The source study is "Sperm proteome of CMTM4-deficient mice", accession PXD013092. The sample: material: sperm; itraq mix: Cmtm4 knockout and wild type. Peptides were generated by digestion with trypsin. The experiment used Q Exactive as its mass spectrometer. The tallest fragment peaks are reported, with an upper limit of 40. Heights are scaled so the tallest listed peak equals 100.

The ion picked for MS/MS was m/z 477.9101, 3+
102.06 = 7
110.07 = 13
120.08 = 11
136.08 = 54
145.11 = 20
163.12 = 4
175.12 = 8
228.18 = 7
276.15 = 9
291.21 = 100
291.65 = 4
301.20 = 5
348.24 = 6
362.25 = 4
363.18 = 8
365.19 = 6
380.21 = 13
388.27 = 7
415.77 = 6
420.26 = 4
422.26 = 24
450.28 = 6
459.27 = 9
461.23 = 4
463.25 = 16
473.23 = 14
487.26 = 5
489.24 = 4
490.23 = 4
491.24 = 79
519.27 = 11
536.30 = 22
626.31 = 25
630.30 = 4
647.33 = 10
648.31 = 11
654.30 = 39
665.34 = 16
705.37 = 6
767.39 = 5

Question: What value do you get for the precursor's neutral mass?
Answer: 1430.708 Da; that is (m/z − 1.00728) times 3.

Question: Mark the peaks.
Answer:
102.06 → immonium E
136.08 → immonium Y
145.11 → intact tag
276.15 → b1+
291.21 → y1+
363.18 → b2+
422.26 → y2+
463.25 → a3+
473.23 → b3-H2O+
491.24 → b3+
519.27 → y3-NH3+
536.30 → y3+
626.31 → a4+
647.33 → y4-H2O+
648.31 → y4-NH3+
654.30 → b4+
665.34 → y4+
767.39 → b5+

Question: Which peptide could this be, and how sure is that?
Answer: (+144.10)-MSQYLENMK(+144.10)
Assignment confidence: firm

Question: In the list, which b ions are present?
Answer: b1, b2, b3, b4 and b5.

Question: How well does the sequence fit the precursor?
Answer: Computed m/z 477.9120, giving -4.0 ppm error.

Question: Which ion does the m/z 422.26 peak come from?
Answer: m/z: 422.26 | Ion: y2+ | Description: the last 2 residues (MK), charge 1+

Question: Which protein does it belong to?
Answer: NADH-cytochrome b5 reductase 3 (Cyb5r3, Q9DCN2), residues 127 to 135.